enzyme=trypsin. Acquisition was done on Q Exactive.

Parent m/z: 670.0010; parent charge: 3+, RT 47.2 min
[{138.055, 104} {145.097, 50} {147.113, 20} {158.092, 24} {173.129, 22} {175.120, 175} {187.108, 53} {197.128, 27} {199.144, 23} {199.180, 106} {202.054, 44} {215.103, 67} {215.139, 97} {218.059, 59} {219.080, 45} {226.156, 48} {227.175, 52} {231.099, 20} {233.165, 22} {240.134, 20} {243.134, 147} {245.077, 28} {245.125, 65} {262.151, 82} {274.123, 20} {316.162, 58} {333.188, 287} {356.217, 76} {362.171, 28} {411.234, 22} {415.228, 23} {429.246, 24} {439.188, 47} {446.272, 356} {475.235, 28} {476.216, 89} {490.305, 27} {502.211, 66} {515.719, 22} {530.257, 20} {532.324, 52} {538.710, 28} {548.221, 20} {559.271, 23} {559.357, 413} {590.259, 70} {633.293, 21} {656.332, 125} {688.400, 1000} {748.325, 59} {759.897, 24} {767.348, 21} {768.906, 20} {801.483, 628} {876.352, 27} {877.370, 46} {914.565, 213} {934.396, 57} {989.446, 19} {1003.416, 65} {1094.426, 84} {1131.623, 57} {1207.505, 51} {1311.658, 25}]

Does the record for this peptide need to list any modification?
The answer is yes: oxidation on M2 and carbamidomethylation on C11.

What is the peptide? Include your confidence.
AM[Oxidation]KGAGTDEGC[Carbamidomethyl]LIEILASR
Confidence: almost certain

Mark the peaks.
175.120 = y_1 +R; 262.151 = y_2 +S; 333.188 = y_3 +A; 446.272 = y_4 +L; 559.357 = y_5 +I; 688.400 = y_6 +E; 801.483 = y_7 +I; 914.565 = y_8 +L; 1131.623 = y_10 +GC[Carbamidomethyl]; 219.080 = b_2 +AM[Oxidation]; 475.235 = b_5 +KGA; 633.293 = b_7 +GT; 748.325 = b_8 +D; 877.370 = b_9 +E; 439.188 = b_9++; 934.396 = b_10 +G; 1094.426 = b_11 +C[Carbamidomethyl]; 1207.505 = b_12 +L; 158.092 = y_1-NH3; 245.125 = y_2-NH3; 316.162 = y_3-NH3; 429.246 = y_4-NH3; 411.234 = b_5-CH4SO; 538.710 = b_11-H2O++; 199.180 = internal-LI-CO; 215.139 = internal-IE-CO; 218.059 = internal-GC[Carbamidomethyl]; 227.175 = internal-LI; 243.134 = internal-IE; 245.077 = internal-DE; 274.123 = internal-C[Carbamidomethyl]L; 356.217 = internal-LIE

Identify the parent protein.
Annexin A4 (Anxa4, P97429), residues 98 to 116.

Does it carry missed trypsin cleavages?
Uncut after K3; total 1.

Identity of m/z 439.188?
The ion at m/z 439.188 is b_9++, corresponding to the first 9 residues (AMKGAGTDE), charge 2+.

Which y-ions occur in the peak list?
y1, y2, y3, y4, y5, y6, y7, y8 and y10.